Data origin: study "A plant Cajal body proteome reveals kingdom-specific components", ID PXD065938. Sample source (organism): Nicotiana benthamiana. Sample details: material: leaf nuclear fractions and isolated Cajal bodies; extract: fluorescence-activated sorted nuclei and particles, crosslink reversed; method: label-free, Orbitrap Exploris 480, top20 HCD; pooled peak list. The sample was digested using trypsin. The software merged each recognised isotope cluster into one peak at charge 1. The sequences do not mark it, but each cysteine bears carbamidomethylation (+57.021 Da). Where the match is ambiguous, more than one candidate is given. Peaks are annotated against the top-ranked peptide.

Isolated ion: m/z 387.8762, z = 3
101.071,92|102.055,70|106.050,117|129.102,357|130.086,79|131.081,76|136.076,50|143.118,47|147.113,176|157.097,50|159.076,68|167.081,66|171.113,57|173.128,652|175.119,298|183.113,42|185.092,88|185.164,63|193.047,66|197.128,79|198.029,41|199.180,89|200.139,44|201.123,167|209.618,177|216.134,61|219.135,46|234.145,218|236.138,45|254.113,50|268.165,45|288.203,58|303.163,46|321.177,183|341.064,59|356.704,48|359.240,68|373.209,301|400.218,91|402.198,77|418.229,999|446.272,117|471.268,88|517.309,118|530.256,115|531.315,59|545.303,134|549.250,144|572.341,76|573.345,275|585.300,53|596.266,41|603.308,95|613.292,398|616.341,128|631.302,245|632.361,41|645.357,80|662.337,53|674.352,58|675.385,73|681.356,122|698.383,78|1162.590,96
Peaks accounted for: 101.07 [imm. Q], 129.10 [y1-H2O], 130.09 [y1-NH3], 147.11 [y1], 183.11 [b2-NH3], 200.14 [b2], 209.62 [y4++], 216.13 [y2-H2O], 234.15 [y2], 303.16 [y3-H2O], 321.18 [y3], 400.22 [y4-H2O], 402.20 [b4], 418.23 [y4], 530.26 [b5], 531.32 [y5], 603.31 [a6], 613.29 [b6-H2O], 631.30 [b6], 632.36 [y6]
Likeliest peptide: KASDQTLPSSK
Estimated confidence: 99%
Molecular formula: C48H84N14O19
Backbone bonds with an ion: 8 of 10
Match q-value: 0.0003